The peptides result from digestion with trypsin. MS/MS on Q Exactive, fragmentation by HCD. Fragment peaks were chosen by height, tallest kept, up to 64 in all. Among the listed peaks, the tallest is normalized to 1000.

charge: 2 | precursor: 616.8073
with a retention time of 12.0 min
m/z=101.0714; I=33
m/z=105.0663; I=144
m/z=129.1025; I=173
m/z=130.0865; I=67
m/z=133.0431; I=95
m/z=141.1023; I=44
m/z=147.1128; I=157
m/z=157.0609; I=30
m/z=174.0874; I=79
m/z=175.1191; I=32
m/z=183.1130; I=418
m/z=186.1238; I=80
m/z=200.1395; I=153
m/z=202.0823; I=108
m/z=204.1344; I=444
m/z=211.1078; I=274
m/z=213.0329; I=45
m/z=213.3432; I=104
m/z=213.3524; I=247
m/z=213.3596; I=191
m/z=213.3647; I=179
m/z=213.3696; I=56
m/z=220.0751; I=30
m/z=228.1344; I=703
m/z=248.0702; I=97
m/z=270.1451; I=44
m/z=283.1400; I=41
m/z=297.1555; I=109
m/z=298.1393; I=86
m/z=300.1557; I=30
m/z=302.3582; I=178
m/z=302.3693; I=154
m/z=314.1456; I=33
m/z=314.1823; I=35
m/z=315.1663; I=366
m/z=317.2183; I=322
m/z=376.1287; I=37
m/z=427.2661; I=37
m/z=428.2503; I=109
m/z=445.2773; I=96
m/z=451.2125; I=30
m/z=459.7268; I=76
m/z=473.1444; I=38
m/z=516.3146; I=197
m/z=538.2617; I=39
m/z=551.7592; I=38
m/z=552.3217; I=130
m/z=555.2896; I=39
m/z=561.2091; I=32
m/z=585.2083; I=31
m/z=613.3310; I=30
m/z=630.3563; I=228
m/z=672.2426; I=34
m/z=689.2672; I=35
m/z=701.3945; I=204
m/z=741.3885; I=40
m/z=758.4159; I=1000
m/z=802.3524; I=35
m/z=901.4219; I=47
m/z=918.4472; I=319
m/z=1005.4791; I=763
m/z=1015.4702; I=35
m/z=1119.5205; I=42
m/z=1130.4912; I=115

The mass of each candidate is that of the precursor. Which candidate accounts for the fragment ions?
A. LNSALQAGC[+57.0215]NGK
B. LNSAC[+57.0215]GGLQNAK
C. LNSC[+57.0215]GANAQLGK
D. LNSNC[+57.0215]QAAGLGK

Pick C, LNSC[+57.0215]GANAQLGK. Matched b and y ions per candidate: 8 for A, 10 for B, 14 for C and 11 for D.

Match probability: 99%
Peak identities: 101.0714 (imm. Q); 129.1025 (y_1-H2O); 130.0865 (y_1-NH3); 133.0431 (imm. C(cam)); 147.1128 (y_1); 174.0874 (NS-CO internal); 186.1238 (y_2-H2O); 200.1395 (a_2); 202.0823 (NS internal); 204.1344 (y_2); 211.1078 (b_2-NH3); 220.0751 (SC[+57.0215]-CO internal); 228.1344 (b_2); 248.0702 (SC[+57.0215] internal); 297.1555 (b_3-H2O); 298.1393 (b_3-NH3); 314.1456 (NAQ internal); 315.1663 (b_3); 317.2183 (y_3); 376.1287 (SC[+57.0215]GA internal); 427.2661 (y_4-H2O); 428.2503 (y_4-NH3); 445.2773 (y_4); 451.2125 (y_9-NH3^2); 459.7268 (y_9^2); 516.3146 (y_5); 613.3310 (y_6-NH3); 630.3563 (y_6); 701.3945 (y_7); 741.3885 (y_8-NH3); 758.4159 (y_8); 901.4219 (y_9-NH3); 918.4472 (y_9); 1005.4791 (y_10); 1119.5205 (y_11)